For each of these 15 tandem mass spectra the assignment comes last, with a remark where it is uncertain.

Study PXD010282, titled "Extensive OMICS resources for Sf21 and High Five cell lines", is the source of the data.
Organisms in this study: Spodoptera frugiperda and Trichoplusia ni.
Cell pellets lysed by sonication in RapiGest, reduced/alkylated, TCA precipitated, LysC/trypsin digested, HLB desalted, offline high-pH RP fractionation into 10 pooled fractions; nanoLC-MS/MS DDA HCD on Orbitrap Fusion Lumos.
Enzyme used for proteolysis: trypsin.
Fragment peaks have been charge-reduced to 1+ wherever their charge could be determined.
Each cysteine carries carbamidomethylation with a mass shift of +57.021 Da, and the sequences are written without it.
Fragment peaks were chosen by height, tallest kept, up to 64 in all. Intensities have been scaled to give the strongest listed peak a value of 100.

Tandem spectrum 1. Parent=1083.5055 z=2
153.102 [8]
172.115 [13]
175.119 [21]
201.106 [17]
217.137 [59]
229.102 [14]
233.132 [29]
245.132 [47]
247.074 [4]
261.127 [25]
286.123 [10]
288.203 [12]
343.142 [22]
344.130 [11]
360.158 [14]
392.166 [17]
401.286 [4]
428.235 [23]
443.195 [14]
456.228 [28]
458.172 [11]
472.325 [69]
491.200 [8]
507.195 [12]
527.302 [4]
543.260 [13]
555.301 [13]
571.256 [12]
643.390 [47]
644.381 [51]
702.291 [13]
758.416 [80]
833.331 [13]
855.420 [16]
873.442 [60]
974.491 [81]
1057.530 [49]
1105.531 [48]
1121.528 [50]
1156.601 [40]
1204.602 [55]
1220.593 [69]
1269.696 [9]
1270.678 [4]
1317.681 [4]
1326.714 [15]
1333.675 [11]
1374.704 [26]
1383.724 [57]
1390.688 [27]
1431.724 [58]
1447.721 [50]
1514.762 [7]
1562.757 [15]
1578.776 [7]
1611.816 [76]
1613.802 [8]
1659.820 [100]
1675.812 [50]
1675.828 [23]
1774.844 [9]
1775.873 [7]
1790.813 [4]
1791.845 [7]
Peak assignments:
175.119	y1 +R
288.203	y2 +L
401.286	y3 +I
472.325	y4 +A
643.390	y6 +GN
758.416	y7 +D
873.442	y8 +N[Deamidated]
974.491	y9 +T
1105.531	y10 +M
1204.602	y11 +V
1317.681	y12 +I
1374.704	y13 +G
1431.724	y14 +G
1562.757	y15 +M
1659.820	y16 +P
1774.844	y17 +D
245.132	b2 +ML
392.166	b3 +M[Oxidation]
507.195	b4 +D
443.195	b4-CH4SO
217.137	a2
201.106	int PM-CO
229.102	int PM
233.132	int LM[Oxidation]-CO
261.127	int LM[Oxidation]
286.123	int PMG
343.142	int PMGG
344.130	int DPM
456.228	int PMGGI
What it could be: {"MLM[Oxidation]DPMGGIVMTN[Deamidated]DGNAILR": 0.55, "M[Oxidation]LMDPMGGIVMTN[Deamidated]DGNAILR": 0.45}

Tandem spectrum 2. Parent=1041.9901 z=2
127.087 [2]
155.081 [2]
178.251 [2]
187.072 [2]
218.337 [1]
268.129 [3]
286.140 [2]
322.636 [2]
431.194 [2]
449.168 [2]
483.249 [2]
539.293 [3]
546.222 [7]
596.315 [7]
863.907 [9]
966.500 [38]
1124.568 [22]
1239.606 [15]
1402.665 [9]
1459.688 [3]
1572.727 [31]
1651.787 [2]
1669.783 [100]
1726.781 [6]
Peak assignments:
539.293	y5
596.315	y6 +G
966.500	y10
1124.568	y12 +GT
1239.606	y13 +D
1402.665	y14 +Y
1459.688	y15 +G
1572.727	y16 +P[Oxidation]
1669.783	y17 +P
863.907	y18^2 +G
187.072	b2 +EG
286.140	b3 +V
1651.787	y17-H2O
268.129	b3-H2O
127.087	int GP-CO
155.081	int GP
431.194	int PP[Oxidation]GY
449.168	int P[Oxidation]GYD
546.222	int PP[Oxidation]GYD
What it could be: {"EGVAGPP[Oxidation]GYDGTP[Oxidation]GSLGPP[Oxidation]GPR": 0.65, "none of these": 0.35}

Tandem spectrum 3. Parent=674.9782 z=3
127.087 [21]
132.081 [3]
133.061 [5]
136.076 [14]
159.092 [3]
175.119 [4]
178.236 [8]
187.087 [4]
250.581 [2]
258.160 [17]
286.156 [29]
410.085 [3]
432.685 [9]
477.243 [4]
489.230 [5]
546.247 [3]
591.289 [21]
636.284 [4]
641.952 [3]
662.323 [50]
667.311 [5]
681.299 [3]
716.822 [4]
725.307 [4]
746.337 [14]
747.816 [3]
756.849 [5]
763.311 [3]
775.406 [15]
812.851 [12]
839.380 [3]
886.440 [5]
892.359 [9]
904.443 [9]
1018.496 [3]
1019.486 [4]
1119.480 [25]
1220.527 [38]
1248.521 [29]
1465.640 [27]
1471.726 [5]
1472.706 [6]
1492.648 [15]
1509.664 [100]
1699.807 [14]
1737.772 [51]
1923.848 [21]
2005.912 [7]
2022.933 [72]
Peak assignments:
175.119	y1 +R
477.243	y4 +TNS
591.289	y5 +N
662.323	y6 +A
775.406	y7 +I
904.443	y8 +E
1018.496	y9 +N
1471.726	y13
812.851	y14^2 +D[Cation:Ca]
1737.772	y15 +L
1923.848	y16 +W
641.952	y16^3
286.156	b2 +VW
763.311	b6
892.359	b7 +E
1119.480	b9 +IN
1248.521	b10 +E
886.440	y8-H2O
258.160	a2
1220.527	a10
2022.933	parent
159.092	Imm-W
What it could be: {"VWLDPNEINEIANTNSR + a calcium ion in place of two protons (+37.947 Da) (site open)": 0.90}

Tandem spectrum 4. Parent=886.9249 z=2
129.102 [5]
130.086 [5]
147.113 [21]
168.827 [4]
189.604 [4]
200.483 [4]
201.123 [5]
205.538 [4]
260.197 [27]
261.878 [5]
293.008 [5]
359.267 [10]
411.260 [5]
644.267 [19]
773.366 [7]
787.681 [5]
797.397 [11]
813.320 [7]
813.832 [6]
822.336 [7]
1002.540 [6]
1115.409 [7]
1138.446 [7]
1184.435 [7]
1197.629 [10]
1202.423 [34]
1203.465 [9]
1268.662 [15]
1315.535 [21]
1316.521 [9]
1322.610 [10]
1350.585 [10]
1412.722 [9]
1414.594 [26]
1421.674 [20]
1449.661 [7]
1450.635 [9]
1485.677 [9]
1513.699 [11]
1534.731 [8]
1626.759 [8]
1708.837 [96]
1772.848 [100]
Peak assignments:
147.113	y1 +K
260.197	y2 +L
359.267	y3 +V
1197.629	y11
1268.662	y12 +A
1115.409	b10
1202.423	b11 +S
1315.535	b12 +I
1414.594	b13 +V
1626.759	b15 +VL
129.102	y1-H2O
130.086	y1-NH3
1138.446	b11-CH4SO
1184.435	b11-H2O
1449.661	b14-CH4SO
201.123	a2
1772.848	parent
What it could be: {"LDEM[Oxidation]AAEMADSIVVLK plus a sodium ion in place of a proton (+21.982 Da), site not determined": 0.90}

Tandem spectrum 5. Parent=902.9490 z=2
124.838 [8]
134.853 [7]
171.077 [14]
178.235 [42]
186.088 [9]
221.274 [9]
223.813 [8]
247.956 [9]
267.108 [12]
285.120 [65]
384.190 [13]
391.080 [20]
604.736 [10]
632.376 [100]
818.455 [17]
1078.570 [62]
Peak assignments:
632.376	y6
818.455	y7 +W
1078.570	y9 +PY
171.077	b2 +[Formyl]-AA
285.120	b3 +N
384.190	b4 +V
267.108	b3-H2O
186.088	int AN
What it could be: {"[Formyl]-AANVDVEPYWPGLFAK": 0.40, "none of these": 0.60}

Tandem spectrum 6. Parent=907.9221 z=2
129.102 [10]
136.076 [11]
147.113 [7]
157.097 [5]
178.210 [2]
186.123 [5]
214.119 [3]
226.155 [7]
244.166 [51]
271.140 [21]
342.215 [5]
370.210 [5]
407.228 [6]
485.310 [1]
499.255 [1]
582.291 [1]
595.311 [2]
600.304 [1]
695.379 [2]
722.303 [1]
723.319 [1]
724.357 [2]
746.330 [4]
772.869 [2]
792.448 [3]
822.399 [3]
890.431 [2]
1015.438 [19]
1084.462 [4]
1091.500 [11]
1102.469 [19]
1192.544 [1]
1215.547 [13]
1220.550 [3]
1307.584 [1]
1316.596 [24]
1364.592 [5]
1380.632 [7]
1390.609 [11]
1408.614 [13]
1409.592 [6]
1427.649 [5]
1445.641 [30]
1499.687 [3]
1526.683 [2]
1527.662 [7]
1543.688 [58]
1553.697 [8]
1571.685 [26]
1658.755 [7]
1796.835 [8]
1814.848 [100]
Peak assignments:
147.113	y1 +K
244.166	y2 +P
407.228	y3 +Y
595.311	y5 +ST
724.357	y6 +E
1015.438	y9 +PGD[Cation:Na]
1102.469	y10 +S
1215.547	y11 +I
1316.596	y12 +T
1445.641	y13 +E
723.319	y13^2
772.869	y14^2 +V
1658.755	y15 +N
157.097	b2 +GV
271.140	b3 +N
370.210	b4 +V
499.255	b5 +E
600.304	b6 +T
1091.500	b11
1220.550	b12 +E
1307.584	b13 +S
1408.614	b14 +T
1571.685	b15 +Y
226.155	y2-H2O
1084.462	y10-H2O
1427.649	y13-H2O
1526.683	y14-H2O
1527.662	y14-NH3
582.291	b6-H2O
695.379	b7-H2O
1390.609	b14-H2O
1553.697	b15-H2O
129.102	a2
342.215	a4
1192.544	a12
1380.632	a14
1543.688	a15
1814.848	parent
186.123	int VN-CO
214.119	int VN
136.076	Imm-Y
What it could be: {"GVNVETISPGDESTYPK and a sodium ion in place of a proton (+21.982 Da), position not fixed by the fragments": 0.90}

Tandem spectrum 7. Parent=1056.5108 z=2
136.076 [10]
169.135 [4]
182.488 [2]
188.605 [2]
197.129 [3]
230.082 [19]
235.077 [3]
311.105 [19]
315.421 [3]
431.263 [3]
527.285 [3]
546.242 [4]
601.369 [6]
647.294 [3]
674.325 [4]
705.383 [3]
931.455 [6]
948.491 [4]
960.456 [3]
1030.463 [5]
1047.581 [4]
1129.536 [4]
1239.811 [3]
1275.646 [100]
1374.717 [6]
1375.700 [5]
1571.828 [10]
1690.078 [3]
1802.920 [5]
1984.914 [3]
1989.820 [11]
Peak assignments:
431.263	y4
601.369	y6 +GL
948.491	y8 +W[Dioxidation]E
1275.646	y11 +PMV
1374.717	y12 +V
311.105	b2 +YM[Oxidation]
931.455	y8-NH3
169.135	int PV-CO
197.129	int PV
235.077	int M[Oxidation]S
546.242	int PMVW[Dioxidation]
136.076	Imm-Y
What it could be: {"YM[Oxidation]SSGPVVPMVW[Dioxidation]EGLNAVK": 0.40, "none of these": 0.60}

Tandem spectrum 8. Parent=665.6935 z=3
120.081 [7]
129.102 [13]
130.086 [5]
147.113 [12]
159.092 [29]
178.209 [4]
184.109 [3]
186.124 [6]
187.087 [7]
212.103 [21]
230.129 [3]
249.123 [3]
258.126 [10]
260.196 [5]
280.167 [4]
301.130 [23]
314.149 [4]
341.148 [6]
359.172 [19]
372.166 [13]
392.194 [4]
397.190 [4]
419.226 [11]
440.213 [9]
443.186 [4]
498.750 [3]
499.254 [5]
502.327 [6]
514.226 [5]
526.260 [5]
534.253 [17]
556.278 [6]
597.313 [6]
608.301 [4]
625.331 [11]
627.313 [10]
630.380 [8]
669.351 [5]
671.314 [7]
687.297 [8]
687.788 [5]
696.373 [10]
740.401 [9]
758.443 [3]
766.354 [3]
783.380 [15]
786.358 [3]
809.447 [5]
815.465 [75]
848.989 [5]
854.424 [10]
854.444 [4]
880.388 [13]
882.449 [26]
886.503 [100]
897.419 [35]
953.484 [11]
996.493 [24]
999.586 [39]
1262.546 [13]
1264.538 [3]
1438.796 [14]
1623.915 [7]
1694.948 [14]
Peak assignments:
147.113	y1 +K
260.196	y2 +I
502.327	y4 +EL
630.380	y5 +Q
758.443	y6 +Q
815.465	y7 +G
886.503	y8 +A
999.586	y9 +L
1438.796	y13
1623.915	y15 +GK
1694.948	y16 +A
301.130	b2 +[Carbamyl]-AW
372.166	b3 +A
783.380	b7
392.194	b7^2
897.419	b8 +N
996.493	b9 +V
498.750	b9^2
129.102	y1-H2O
130.086	y1-NH3
766.354	b7-NH3
440.213	b8-H2O^2
186.124	int GK
230.129	int WA-CO
258.126	int WA
314.149	int GQQ
341.148	int PEN
443.186	int GQQE
499.254	int QQEL
159.092	Imm-W
What it could be: {"[Carbamyl]-AWAGKPENVLAGQQELIK": 0.90}
Intensity explained: 64%
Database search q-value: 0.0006

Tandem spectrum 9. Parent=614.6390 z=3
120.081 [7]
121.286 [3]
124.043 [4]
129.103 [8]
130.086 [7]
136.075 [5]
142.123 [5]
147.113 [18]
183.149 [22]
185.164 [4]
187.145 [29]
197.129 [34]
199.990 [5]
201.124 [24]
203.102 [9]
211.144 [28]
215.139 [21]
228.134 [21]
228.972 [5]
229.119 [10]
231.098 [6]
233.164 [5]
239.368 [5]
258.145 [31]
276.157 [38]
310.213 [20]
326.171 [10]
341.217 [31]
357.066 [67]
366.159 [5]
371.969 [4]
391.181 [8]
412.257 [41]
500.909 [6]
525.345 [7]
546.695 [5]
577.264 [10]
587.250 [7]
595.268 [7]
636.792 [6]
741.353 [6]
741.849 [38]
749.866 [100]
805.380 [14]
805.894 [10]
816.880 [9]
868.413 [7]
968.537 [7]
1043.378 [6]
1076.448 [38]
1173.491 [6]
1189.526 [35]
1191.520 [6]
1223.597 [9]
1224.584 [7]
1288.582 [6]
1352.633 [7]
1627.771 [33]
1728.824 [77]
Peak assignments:
147.113	y1 +K
276.157	y2 +E
391.181	y3 +D
577.264	y4 +W
1076.448	y9
1189.526	y10 +L
595.268	y10^2
1288.582	y11 +V
749.866	y13^2 +PL
1627.771	y14 +E
1728.824	y15 +T
215.139	b2 +IT
129.103	y1-H2O
130.086	y1-NH3
258.145	y2-H2O
741.353	y13-NH3^2
805.380	y14-H2O^2
197.129	b2-H2O
326.171	b3-H2O
187.145	a2
183.149	int PL-CO
203.102	int TE-CO
211.144	int PL
231.098	int TE
310.213	int PLV
What it could be: {"ITEPLVLGEGPHWDEK plus a sodium ion in place of a proton (+21.982 Da), site not determined": 0.90}
Protein match: Regucalcin (LOC113500261, A0A7E5W7X7)
Protein positions: 30-45

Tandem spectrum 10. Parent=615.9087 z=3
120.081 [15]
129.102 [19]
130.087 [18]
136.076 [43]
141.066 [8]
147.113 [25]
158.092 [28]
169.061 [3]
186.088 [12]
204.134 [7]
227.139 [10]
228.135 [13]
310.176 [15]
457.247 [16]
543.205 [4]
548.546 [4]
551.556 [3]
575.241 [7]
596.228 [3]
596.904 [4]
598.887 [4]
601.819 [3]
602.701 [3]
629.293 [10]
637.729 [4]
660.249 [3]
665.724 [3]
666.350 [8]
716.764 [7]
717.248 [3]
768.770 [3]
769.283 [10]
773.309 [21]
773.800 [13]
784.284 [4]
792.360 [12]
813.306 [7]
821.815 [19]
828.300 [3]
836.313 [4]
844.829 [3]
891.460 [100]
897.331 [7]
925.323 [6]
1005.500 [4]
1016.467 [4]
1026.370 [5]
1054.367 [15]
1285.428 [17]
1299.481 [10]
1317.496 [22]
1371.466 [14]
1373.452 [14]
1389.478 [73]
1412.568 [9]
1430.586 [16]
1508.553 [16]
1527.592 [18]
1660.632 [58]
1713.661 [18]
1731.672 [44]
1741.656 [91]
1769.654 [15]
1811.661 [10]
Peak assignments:
147.113	y1 +K
310.176	y2 +Y
457.247	y3 +F
629.293	y5 +GD
792.360	y6 +Y
1317.496	y10
1430.586	y11 +I
773.309	y12^2 +D
1660.632	y13 +D
1731.672	y14 +A
186.088	b2 +NA
925.323	b8
1054.367	b9 +E
1389.478	b12 +YGD
129.102	y1-H2O
130.087	y1-NH3
1299.481	y10-H2O
1412.568	y11-H2O
1527.592	y12-H2O
821.815	y13-H2O^2
1713.661	y14-H2O
169.061	b2-NH3
1371.466	b12-H2O
158.092	a2
897.331	a8
1026.370	a9
120.081	Imm-F
136.076	Imm-Y
What it could be: {"NADDITQEEYGDFYK plus a calcium ion in place of two protons (+37.947 Da), site not determined": 0.90}

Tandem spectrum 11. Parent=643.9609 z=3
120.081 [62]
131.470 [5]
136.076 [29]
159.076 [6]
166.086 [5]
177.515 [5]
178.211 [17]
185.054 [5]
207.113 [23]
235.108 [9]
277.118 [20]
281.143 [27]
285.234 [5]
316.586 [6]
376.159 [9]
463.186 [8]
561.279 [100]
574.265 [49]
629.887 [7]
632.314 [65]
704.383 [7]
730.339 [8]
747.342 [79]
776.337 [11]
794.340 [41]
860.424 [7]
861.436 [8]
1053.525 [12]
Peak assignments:
561.279	y4
281.143	y4^2
632.314	y5 +A
747.342	y6 +D
860.424	y7 +L
463.186	b4
794.340	b7 +PSF
730.339	b7-CH4SO
207.113	int SF-CO
235.108	int SF
277.118	int FE
120.081	Imm-F
What it could be: {"VM[Oxidation]ESPSFFELDAPAW[Dioxidation]R": 0.30, "none of these": 0.70}

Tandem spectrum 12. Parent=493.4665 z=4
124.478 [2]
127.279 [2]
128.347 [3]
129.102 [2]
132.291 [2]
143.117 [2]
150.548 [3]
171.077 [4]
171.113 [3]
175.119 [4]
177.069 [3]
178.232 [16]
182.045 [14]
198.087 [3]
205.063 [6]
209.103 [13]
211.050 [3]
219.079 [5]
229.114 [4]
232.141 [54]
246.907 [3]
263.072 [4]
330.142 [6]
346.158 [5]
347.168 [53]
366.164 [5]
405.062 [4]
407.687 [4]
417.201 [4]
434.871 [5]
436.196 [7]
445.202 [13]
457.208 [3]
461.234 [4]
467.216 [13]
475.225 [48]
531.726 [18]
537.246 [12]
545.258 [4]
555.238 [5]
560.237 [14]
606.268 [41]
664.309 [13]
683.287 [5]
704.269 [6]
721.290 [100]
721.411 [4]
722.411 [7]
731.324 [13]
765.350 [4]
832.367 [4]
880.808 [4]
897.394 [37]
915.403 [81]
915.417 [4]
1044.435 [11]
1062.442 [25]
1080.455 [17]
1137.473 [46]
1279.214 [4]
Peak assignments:
175.119	y1 +R
232.141	y2 +G
347.168	y3 +N[Deamidated]
475.225	y4 +Q
606.268	y5 +M
721.290	y6 +D
209.103	b2 +AH
346.158	b3 +H
417.201	b4 +A
545.258	b5 +Q
731.324	b7 +GE
366.164	b7^2
832.367	b8 +T
467.216	b9^2 +T
1080.455	b10 +M[Oxidation]
1137.473	b11 +G
683.287	b13^2 +LD
330.142	y3-NH3
704.269	y6-NH3
407.687	b8-H2O^2
915.403	b9-H2O
1062.442	b10-H2O
531.726	b10-H2O^2
560.237	b11-H2O^2
143.117	int GL-CO
171.113	int GL
177.069	int M[Oxidation]G-CO
205.063	int M[Oxidation]G
What it could be: {"AHHAQGETTM[Oxidation]GLDMQN[Deamidated]GR": 0.99}
Intensity explained: 74%
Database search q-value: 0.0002

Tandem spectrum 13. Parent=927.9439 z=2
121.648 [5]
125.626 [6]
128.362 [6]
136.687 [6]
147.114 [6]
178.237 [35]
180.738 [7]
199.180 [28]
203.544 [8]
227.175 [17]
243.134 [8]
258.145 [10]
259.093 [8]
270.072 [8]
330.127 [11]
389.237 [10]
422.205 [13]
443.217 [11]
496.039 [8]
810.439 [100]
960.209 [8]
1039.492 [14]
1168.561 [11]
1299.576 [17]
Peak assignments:
147.114	y1 +K
389.237	y3 +IE
810.439	y7
1039.492	y9 +ND
1168.561	y10 +E
1299.576	y11 +M
227.175	b2 +IL
258.145	y2-H2O
199.180	a2
243.134	int LE
259.093	int EE
330.127	int EEA
422.205	int PD[Dehydrated]NL
443.217	int LEEA
What it could be: {"ILEEAMENDPD[Dehydrated]NLIEK": 0.35, "none of these": 0.65}

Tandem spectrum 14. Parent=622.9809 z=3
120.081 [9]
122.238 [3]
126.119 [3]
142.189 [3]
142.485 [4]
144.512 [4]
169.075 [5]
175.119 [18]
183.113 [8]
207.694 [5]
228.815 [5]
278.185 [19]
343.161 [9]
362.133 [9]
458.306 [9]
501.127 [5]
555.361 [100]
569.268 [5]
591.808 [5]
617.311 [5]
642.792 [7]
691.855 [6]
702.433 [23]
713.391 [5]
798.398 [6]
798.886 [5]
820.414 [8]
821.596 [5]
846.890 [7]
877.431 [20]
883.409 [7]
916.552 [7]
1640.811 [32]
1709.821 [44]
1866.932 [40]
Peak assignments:
175.119	y1 +R
458.306	y4 +GLL
555.361	y5 +P
278.185	y5^2
702.433	y6 +F
916.552	y8 +TL
591.808	y10^2 +VE[Cation:Ca]
820.414	y14^2
877.431	y15^2 +N
343.161	b3 +LND
617.311	parent-NH3^3
1866.932	parent
120.081	Imm-F
What it could be: {"LNDVQDVETLFPGLLR and a calcium ion in place of two protons (+37.947 Da), position not fixed by the fragments": 0.90}
Protein match: Inorganic pyrophosphatase (LOC113500459, A0A7E5W8Q6)
Protein positions: 218-233

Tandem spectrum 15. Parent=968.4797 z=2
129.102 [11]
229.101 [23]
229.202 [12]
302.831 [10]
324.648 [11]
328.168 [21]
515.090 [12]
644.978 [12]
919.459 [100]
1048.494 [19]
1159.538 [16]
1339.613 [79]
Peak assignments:
919.459	y8
1048.494	y9 +E
1339.613	y11 +YQ
1159.538	y10-NH3
129.102	a2
229.101	int PM
328.168	int PMV
What it could be: {"GVLPMVYQEPAASDW[Dioxidation]LK": 0.35, "none of these": 0.65}